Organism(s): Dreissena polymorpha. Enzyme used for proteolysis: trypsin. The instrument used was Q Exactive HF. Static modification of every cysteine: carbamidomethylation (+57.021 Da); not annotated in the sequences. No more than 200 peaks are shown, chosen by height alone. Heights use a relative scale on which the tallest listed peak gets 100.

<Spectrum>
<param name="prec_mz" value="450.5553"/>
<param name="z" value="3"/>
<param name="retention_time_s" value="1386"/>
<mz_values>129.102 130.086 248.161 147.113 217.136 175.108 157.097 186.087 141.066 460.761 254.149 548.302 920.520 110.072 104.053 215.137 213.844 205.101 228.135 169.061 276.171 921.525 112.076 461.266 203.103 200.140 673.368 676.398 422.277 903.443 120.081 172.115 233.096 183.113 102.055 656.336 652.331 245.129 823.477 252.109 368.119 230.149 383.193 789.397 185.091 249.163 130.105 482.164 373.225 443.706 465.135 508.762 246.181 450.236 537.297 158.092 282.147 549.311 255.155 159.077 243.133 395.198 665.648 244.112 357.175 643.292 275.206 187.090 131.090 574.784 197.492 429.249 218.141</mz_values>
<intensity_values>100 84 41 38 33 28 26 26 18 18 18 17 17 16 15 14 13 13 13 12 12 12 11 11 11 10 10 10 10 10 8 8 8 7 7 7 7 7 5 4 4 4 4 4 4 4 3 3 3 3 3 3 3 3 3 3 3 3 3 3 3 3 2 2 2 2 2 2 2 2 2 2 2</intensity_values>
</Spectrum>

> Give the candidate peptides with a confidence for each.
  TTMINHDDFKK | very strong, 99%

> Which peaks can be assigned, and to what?
104.053 immonium M | 110.072 immonium H | 120.081 immonium F | 129.102 y1-18 | 130.086 y1-17 | 130.105 y1-18 M+1 | 131.090 y1-17 M+1 | 147.113 y1 | 175.108 a2 | 185.091 b2-18 | 203.103 b2 | 275.206 y2 | 368.119 internal HDD | 383.193 y9^3+ | 395.198 y6^2+ | 422.277 y3 | 443.706 y7-17^2+ | 482.164 internal NHDD | 508.762 y8^2+ | 652.331 y5 | 789.397 y6